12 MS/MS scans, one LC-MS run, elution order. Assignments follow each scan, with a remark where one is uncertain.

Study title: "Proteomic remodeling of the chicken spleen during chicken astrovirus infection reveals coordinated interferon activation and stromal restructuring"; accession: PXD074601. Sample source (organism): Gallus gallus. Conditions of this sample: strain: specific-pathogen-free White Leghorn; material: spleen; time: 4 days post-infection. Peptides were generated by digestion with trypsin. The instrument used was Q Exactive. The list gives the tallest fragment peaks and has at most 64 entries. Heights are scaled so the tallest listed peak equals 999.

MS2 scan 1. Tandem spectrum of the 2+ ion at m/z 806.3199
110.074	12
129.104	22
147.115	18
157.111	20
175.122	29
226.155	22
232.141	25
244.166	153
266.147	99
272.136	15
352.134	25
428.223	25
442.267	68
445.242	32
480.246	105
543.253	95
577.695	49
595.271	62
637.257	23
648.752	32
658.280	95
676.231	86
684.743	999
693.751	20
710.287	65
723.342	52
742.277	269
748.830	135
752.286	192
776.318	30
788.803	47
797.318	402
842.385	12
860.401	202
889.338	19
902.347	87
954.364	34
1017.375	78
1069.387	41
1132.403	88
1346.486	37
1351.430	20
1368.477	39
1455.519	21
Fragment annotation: 147.115 is y(1) +K, 244.166 is y(2) +P, 480.246 is y(4) +VD(+21.98), 595.271 is y(5) +D, 954.364 is y(8) +EDD, 1069.387 is y(9) +D, 428.223 is b(4), 543.253 is b(5) +D, 658.280 is b(6) +D, 902.347 is b(8) +ED, 1017.375 is b(9) +D, 1132.403 is b(10) +D, 1368.477 is b(12) +VD(+21.98), 684.743 is b(12) 2+, 226.155 is y(2)-H2O, 676.231 is b(12)-NH3 2+, 797.318 is precursor-H2O 2+
What it could be:
#1 RAAEDDEDDDVDPK with a sodium ion in place of a proton (+21.982 Da) (unlocalised) (prob. 0.90)
From protein: Prothymosin alpha (PTMA, A0A1D5PPP9); Species: Gallus gallus

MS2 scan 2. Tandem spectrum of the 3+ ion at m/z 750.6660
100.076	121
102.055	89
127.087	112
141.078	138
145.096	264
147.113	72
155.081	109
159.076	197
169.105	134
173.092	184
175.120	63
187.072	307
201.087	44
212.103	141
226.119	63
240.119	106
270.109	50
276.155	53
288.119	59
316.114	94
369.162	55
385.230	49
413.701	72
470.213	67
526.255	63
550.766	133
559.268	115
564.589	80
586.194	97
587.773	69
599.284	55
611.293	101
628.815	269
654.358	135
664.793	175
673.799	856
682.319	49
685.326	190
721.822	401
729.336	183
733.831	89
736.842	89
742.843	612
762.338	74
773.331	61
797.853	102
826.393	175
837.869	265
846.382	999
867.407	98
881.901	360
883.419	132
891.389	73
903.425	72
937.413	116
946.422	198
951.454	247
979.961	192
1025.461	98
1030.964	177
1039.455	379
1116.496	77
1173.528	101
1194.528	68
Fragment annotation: 147.113 is y(1) +K, 682.319 is y(5), 762.338 is y(12) 2+, 797.853 is y(13) 2+ +A, 846.382 is y(14) 2+ +P, 881.901 is y(15) 2+ +A, 946.422 is y(16) 2+ +E, 1039.455 is y(18) 2+ +GE, 173.092 is b(2) +AT, 837.869 is y(14)-NH3 2+, 937.413 is y(16)-H2O 2+, 155.081 is b(2)-H2O, 212.103 is b(3)-H2O, 145.096 is a(2), 270.109 is internal TGE-H2O, 288.119 is internal TGE, 316.114 is internal GEE, 102.055 is imm E
What it could be:
#1 ATGEEAPAAEEQQQQQQQEK plus a sodium ion in place of a proton (+21.982 Da), site not determined (prob. 0.40)

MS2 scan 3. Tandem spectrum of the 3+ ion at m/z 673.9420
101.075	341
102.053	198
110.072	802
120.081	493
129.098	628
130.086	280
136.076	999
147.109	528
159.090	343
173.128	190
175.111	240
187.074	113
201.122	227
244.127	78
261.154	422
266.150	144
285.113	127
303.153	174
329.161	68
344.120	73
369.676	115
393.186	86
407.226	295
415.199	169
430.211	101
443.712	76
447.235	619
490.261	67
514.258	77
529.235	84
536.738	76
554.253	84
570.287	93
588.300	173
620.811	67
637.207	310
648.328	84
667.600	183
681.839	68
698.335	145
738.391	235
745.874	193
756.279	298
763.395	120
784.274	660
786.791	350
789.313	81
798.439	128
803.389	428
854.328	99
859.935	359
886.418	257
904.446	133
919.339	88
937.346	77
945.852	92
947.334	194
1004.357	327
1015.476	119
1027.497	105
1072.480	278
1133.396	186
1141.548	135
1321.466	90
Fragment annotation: 447.235 is y(3) +YHK, 698.335 is y(5) +HN, 393.186 is y(6) 2+ +S, 886.418 is y(7) +T, 443.712 is y(7) 2+, 1015.476 is y(8) +E, 1072.480 is y(9) +G, 536.738 is y(9) 2+, 637.207 is b(5), 784.274 is b(6) +F, 947.334 is b(7) +Y, 1004.357 is b(8) +G, 1133.396 is b(9) +E, 1321.466 is b(11) +TS, 786.791 is b(13) 2+ +HN, 130.086 is y(1)-NH3, 430.211 is y(3)-NH3, 756.279 is a(6), 919.339 is a(7), 667.600 is precursor-H2O 3+, 110.072 is imm H, 120.081 is imm F, 136.076 is imm Y
What it could be:
#1 C(+45.99)RDESFYGETSHNYHK at M+1 (prob. 0.99)
Mods: methylthio (MMTS) blocking on C1; Molecular formula: C85H119N25O29S2; Monoisotopic mass: 2017.8047 Da; Share of listed intensity explained: 48%

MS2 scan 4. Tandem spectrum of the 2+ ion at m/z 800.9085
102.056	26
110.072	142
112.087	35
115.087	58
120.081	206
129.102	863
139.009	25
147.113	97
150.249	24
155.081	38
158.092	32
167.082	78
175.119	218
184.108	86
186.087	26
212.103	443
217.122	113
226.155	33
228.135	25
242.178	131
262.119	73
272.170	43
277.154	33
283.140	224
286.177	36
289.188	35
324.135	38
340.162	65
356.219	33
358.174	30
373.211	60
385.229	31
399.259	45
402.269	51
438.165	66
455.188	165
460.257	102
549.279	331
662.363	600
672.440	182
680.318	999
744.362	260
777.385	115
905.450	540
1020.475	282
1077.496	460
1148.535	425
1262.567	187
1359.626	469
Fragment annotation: 175.119 is y(1) +R, 549.279 is y(4) +PNY, 662.363 is y(5) +L, 777.385 is y(6) +D, 905.450 is y(8) +GA, 1020.475 is y(9) +N(+0.98), 1077.496 is y(10) +G, 1148.535 is y(11) +A, 1262.567 is y(12) +N, 1359.626 is y(13) +P, 680.318 is y(13) 2+, 744.362 is y(14) 2+ +K, 158.092 is y(1)-NH3, 184.108 is internal PN-CO, 186.087 is internal NA, 212.103 is internal PN, 226.155 is internal KP, 283.140 is internal PNA, 340.162 is internal PNAG, 455.188 is internal PNAGN(+0.98), 112.087 is imm R-NH3
What it could be:
#1 LKPNAGN(+0.98)GADLPNYR (prob. 0.99)
Mods: deamidation on N7; Molecular formula: C69H109N21O23; Monoisotopic mass: 1599.8005 Da; Mass error: +1.2 ppm; Share of listed intensity explained: 69%; From protein: Nuclear migration protein nudC (NUDC, Q5ZIN1); Species: Gallus gallus

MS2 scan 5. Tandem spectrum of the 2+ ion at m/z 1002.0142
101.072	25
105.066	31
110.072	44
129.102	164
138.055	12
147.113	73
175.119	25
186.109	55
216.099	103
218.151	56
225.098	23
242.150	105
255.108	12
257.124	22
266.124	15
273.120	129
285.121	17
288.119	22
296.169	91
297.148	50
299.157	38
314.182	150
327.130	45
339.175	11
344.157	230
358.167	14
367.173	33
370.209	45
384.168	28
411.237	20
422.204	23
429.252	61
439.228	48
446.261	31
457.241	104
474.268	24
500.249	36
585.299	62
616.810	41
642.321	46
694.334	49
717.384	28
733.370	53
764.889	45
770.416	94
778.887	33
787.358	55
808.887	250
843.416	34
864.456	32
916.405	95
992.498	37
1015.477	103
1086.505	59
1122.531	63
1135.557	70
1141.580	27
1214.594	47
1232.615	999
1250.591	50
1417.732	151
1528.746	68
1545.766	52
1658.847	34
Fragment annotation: 147.113 is y(1) +K, 218.151 is y(2) +A, 446.261 is y(4) +EV, 733.370 is y(7) +SAE, 1135.557 is y(11), 1232.615 is y(12) +P, 616.810 is y(12) 2+, 1417.732 is y(14) +GK, 216.099 is b(2) +SQ, 273.120 is b(3) +G, 344.157 is b(4) +A, 457.241 is b(5) +I, 585.299 is b(6) +Q, 642.321 is b(7) +G, 770.416 is b(8) +K, 778.887 is b(16) 2+, 843.416 is b(17) 2+ +E, 129.102 is y(1)-H2O, 764.889 is y(15)-NH3 2+, 255.108 is b(3)-H2O, 327.130 is b(4)-NH3, 439.228 is b(5)-H2O, 242.150 is internal IQ, 257.124 is internal QGA, 288.119 is internal SAE, 314.182 is internal QGK, 370.209 is internal QGAI, 411.237 is internal QGKP, 500.249 is internal PPYAA, 101.072 is imm Q
What it could be:
#1 SQGAIQGKPPYAASAEEVAK at M+1 (prob. 0.99)
Mods: none; Molecular formula: C87H140N24O30; Monoisotopic mass: 2001.0167 Da; Share of listed intensity explained: 65%; From protein: Family with sequence similarity 120 member C (FAM120C, A0A8V1AA09); Species: Gallus gallus

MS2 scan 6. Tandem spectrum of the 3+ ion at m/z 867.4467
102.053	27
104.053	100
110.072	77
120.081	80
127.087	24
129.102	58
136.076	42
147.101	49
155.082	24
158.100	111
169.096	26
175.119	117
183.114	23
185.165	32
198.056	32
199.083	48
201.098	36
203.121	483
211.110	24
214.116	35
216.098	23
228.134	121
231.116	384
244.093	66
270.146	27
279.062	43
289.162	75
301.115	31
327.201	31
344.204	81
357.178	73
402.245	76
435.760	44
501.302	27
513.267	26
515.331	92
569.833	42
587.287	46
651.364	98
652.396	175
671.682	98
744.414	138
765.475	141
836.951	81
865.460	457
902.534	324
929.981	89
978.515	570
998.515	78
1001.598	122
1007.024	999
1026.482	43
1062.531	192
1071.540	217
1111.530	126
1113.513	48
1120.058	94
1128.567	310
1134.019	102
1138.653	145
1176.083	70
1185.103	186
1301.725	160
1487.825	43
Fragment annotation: 175.119 is y(1) +R, 289.162 is y(3) +GG, 402.245 is y(4) +L, 515.331 is y(5) +I, 652.396 is y(6) +H, 765.475 is y(7) +L, 902.534 is y(8) +H, 1001.598 is y(9) +V, 501.302 is y(9) 2+, 1138.653 is y(10) +H, 569.833 is y(10) 2+, 1301.725 is y(11) +Y, 651.364 is y(11) 2+, 1487.825 is y(13) +SV, 744.414 is y(13) 2+, 836.951 is y(15) 2+ +GQ, 865.460 is y(16) 2+ +G, 929.981 is y(17) 2+ +E, 978.515 is y(18) 2+ +P, 1007.024 is y(19) 2+ +G, 1071.540 is y(20) 2+ +E, 1128.567 is y(21) 2+ +N, 1185.103 is y(22) 2+ +L, 231.116 is b(2) +MV, 344.204 is b(3) +L, 587.287 is b(5) +NE, 998.515 is y(19)-NH3 2+, 1062.531 is y(20)-H2O 2+, 1120.058 is y(21)-NH3 2+, 1176.083 is b(22)-NH3 2+, 203.121 is a(2), 127.087 is internal GP-CO, 155.082 is internal GP, 216.098 is internal QS, 228.134 is internal LN, 244.093 is internal NE, 301.115 is internal NEG, 327.201 is internal VLN, 357.178 is internal LNE, 104.053 is imm M, 110.072 is imm H, 136.076 is imm Y
What it could be:
#1 MVLNEGPEGGQSVYHVHLHILGGR at M+1 (prob. 0.99)
Mods: none; Molecular formula: C114H179N35O33S; Monoisotopic mass: 2598.3125 Da; Share of listed intensity explained: 86%

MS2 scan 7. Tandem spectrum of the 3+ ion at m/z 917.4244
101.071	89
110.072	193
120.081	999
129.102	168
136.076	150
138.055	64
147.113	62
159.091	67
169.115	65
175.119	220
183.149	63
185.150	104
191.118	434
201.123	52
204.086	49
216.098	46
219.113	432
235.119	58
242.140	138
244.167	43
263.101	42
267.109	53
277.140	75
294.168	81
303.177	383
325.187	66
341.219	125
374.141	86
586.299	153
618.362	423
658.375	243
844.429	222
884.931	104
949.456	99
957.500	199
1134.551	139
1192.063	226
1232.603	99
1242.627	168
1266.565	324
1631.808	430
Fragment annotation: 175.119 is y(1) +R, 303.177 is y(2) +Q, 844.429 is y(7), 957.500 is y(8) +I, 1242.627 is y(11) +GEV, 1631.808 is y(14) +PEY, 884.931 is y(15) 2+ +H, 949.456 is y(16) 2+ +E, 1134.551 is y(20) 2+, 1192.063 is y(21) 2+ +N(+0.98), 1266.565 is y(22) 2+ +C(+45.99), 219.113 is b(2) +FA, 191.118 is a(2), 201.123 is internal TV, 235.119 is internal HP, 267.109 is internal EH, 341.219 is internal VIQ, 101.071 is imm Q, 110.072 is imm H, 120.081 is imm F, 136.076 is imm Y
What it could be:
#1 FAC(+45.99)N(+0.98)GTVIEHPEYGEVIQLQGDQR (prob. 0.90)
Mods: methylthio (MMTS) blocking on C3 and deamidation on N4; Molecular formula: C118H180N32O40S2; Monoisotopic mass: 2749.2476 Da; Mass error: +1.4 ppm; Share of listed intensity explained: 70%

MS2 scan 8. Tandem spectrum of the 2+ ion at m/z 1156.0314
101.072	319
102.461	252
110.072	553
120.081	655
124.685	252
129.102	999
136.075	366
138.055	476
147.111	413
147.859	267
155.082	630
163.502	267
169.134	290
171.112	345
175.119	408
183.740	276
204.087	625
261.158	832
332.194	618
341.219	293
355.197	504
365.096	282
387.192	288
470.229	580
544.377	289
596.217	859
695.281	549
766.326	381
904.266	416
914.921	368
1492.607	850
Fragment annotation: 147.111 is y(1) +K, 261.158 is y(2) +N, 332.194 is y(3) +A, 596.217 is y(5) +C(+45.99)D, 695.281 is y(6) +V, 766.326 is y(7) +A, 155.082 is b(2) +GP, 355.197 is b(4) +VT, 470.229 is b(5) +D, 129.102 is y(1)-H2O, 171.112 is internal AV, 110.072 is imm H, 120.081 is imm F, 136.075 is imm Y
What it could be:
#1 GPVTDLAYSHDGAFLAVC(+45.99)DANK at M+1 (prob. 0.90)
Mods: methylthio (MMTS) blocking on C18; Molecular formula: C100H152N26O33S2; Monoisotopic mass: 2309.0457 Da; Share of listed intensity explained: 57%; From protein: WD repeat-containing protein 1 (WDR1, O93277); Species: Gallus gallus

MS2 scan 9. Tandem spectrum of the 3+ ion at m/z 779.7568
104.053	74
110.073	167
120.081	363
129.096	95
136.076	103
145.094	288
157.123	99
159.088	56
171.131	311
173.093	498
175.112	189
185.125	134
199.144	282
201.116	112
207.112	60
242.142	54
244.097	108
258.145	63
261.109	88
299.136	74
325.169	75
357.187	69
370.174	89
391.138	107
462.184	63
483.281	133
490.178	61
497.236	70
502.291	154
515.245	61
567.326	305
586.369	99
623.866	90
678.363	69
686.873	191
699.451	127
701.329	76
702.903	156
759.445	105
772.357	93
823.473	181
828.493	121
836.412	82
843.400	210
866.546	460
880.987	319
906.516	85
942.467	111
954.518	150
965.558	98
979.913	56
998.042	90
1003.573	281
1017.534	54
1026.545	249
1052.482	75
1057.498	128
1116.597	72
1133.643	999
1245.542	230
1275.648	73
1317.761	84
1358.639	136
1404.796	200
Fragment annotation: 586.369 is y(6), 699.451 is y(7) +L, 828.493 is y(8) +E, 965.558 is y(9) +H, 483.281 is y(9) 2+, 1133.643 is y(11) +PA, 567.326 is y(11) 2+, 623.866 is y(12) 2+ +L, 1317.761 is y(13) +A, 1404.796 is y(14) +S, 702.903 is y(14) 2+, 759.445 is y(15) 2+ +L, 823.473 is y(17) 2+ +GA, 880.987 is y(18) 2+ +N(+0.98), 954.518 is y(19) 2+ +F, 998.042 is y(20) 2+ +S, 1026.545 is y(21) 2+ +G, 173.093 is b(2) +TA, 1017.534 is y(21)-H2O 2+, 258.145 is internal IGS, 110.073 is imm H, 120.081 is imm F
What it could be:
#1 TAIGSFN(+0.98)GALSALPAHELGAAVIR (prob. 0.99)
Mods: deamidation on N7; Molecular formula: C104H169N29O32; Monoisotopic mass: 2336.2488 Da; Mass error: -0.1 ppm; Share of listed intensity explained: 47%

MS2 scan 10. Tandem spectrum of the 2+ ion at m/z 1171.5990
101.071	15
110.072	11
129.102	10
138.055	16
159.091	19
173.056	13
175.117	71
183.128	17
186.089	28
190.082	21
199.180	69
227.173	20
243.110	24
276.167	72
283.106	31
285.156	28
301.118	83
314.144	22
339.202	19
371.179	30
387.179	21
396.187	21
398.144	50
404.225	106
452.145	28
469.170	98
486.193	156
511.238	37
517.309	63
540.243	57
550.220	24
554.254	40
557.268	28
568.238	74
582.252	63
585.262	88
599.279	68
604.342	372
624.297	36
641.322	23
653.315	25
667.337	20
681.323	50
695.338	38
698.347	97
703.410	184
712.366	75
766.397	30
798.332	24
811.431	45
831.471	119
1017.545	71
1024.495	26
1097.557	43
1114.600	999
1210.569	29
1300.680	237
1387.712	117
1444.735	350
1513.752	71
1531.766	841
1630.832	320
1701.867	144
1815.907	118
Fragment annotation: 175.117 is y(1) +R, 276.167 is y(2) +T, 404.225 is y(3) +Q, 517.309 is y(4) +L, 604.342 is y(5) +S, 703.410 is y(6) +V, 831.471 is y(7) +Q, 1017.545 is y(8) +W, 1114.600 is y(9) +P, 1300.680 is y(10) +W, 1387.712 is y(11) +S, 1444.735 is y(12) +G, 1531.766 is y(13) +S, 1630.832 is y(14) +V, 1701.867 is y(15) +A, 1815.907 is y(16) +N, 227.173 is b(2) +II, 641.322 is b(6), 712.366 is b(7) +A, 811.431 is b(8) +V, 1513.752 is y(13)-H2O, 624.297 is b(6)-NH3, 695.338 is b(7)-NH3, 199.180 is a(2), 173.056 is internal N(+0.98)G, 186.089 is internal GQ, 243.110 is internal QN, 285.156 is internal NAV, 314.144 is internal QNA, 101.071 is imm Q, 159.091 is imm W
What it could be:
#1 IIN(+0.98)GQNAVSGSWPWQVSLQTR (prob. 0.95)
Mods: deamidation on N3; Molecular formula: C104H160N30O32; Monoisotopic mass: 2341.1815 Da; Mass error: +0.8 ppm; Share of listed intensity explained: 77%; From protein: Chymotrypsin like (CTRL, A0A8V0ZU28); Species: Gallus gallus

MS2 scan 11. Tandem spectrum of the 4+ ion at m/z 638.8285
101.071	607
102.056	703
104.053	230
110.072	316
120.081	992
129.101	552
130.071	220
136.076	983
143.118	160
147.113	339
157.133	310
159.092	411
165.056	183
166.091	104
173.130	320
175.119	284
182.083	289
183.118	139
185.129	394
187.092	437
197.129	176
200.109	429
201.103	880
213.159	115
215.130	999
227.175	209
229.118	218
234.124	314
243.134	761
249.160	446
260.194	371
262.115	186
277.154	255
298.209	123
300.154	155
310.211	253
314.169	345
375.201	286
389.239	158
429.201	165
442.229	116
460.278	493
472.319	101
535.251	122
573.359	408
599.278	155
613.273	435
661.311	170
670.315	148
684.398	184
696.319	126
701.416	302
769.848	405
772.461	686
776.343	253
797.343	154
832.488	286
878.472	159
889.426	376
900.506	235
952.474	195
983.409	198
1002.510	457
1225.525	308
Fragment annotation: 147.113 is y(1) +K, 260.194 is y(2) +L, 389.239 is y(3) +E, 460.278 is y(4) +A, 573.359 is y(5) +I, 701.416 is y(6) +Q, 772.461 is y(7) +A, 900.506 is y(8) +Q, 243.134 is b(2) +LE, 300.154 is b(3) +G, 429.201 is b(4) +E, 1225.525 is b(11), 613.273 is b(11) 2+, 769.848 is b(14) 2+ +IAE, 129.101 is y(1)-H2O, 684.398 is y(6)-NH3, 661.311 is b(12)-NH3 2+, 696.319 is b(13)-H2O 2+, 314.169 is internal IAE, 442.229 is internal EQIA, 101.071 is imm Q, 102.056 is imm E, 110.072 is imm H
What it could be:
#1 LEGESSDLHEQIAELQAQIAELK at M+1 (prob. 0.99)
Mods: none; Molecular formula: C109H179N29O41; Monoisotopic mass: 2550.2813 Da; Share of listed intensity explained: 39%; From protein: Myosin-11 (MYH11, P10587); Species: Gallus gallus

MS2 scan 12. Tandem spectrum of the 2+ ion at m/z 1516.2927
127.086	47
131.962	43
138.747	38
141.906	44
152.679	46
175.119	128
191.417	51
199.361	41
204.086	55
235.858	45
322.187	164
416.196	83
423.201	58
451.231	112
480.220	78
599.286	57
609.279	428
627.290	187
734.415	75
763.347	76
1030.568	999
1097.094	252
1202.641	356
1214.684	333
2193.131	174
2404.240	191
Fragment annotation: 175.119 is y(1) +R, 322.187 is y(2) +F, 451.231 is y(3) +E, 734.415 is y(6) +GLI, 1030.568 is y(9) +PAQ, 1214.684 is y(11) +AL, 1097.094 is y(21) 2+, 1202.641 is y(24) 2+ +PGG, 423.201 is b(6), 480.220 is b(7) +G, 627.290 is b(8) +F, 609.279 is b(8)-H2O, 763.347 is b(10)-H2O, 127.086 is a(2)
What it could be:
#1 GPGGPGGFPGGPPGLQSGQTIALPAQGLIEFR at M+1 (prob. 0.90)
Mods: none; Molecular formula: C137H212N38O40; Monoisotopic mass: 3029.5723 Da; Share of listed intensity explained: 79%; From protein: Purine rich element binding protein B (LOC107049543, A0A8V0ZEG5); Species: Gallus gallus